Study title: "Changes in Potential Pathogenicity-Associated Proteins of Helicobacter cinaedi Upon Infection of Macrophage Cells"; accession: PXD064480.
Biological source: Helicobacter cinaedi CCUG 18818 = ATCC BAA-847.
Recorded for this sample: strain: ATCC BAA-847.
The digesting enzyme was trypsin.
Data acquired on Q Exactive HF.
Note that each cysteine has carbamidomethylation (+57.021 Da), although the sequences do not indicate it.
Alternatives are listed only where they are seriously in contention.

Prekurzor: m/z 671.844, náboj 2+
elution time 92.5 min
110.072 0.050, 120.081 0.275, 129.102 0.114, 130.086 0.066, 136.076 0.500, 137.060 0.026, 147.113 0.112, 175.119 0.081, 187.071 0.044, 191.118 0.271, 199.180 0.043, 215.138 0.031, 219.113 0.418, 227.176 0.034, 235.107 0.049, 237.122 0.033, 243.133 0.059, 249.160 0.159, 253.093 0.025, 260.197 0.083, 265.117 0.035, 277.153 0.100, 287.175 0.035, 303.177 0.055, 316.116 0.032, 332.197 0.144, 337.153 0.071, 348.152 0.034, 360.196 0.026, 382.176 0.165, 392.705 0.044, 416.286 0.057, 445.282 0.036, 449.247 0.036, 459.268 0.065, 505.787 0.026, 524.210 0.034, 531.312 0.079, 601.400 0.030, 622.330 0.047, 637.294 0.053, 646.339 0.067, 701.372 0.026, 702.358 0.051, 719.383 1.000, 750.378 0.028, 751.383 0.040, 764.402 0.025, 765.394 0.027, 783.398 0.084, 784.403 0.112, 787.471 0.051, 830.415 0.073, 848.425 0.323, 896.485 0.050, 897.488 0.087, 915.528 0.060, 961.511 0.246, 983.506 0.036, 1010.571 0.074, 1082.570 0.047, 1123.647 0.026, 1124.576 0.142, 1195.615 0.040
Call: FAYLEPYGVGAR
ID confidence: secure, 99%
Molecular formula: C64H91N15O17 | Theoretical neutral mass: 1341.6717 Da | Intensity explained: 65% | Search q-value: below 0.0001 | Protein: RNA polymerase factor sigma-54 (rpoN, A0AAI8MKL6) | Location: 149-160
Annotation: 120.081: immonium F; 136.076: immonium Y; 175.119: y1+; 191.118: a2+; 215.138: LE-CO internal; 219.113: b2+; 235.107: AY internal; 243.133: LE internal; 249.160: YL-CO internal; 277.153: YL internal; 303.177: y3+; 360.196: y7++; 382.176: b3+; 459.268: y5+; 622.330: y6+; 702.358: y7-NH3+; 719.383: y7+; 830.415: y8-H2O+; 848.425: y8+; 961.511: y9+; 1124.576: y10+; 1195.615: y11+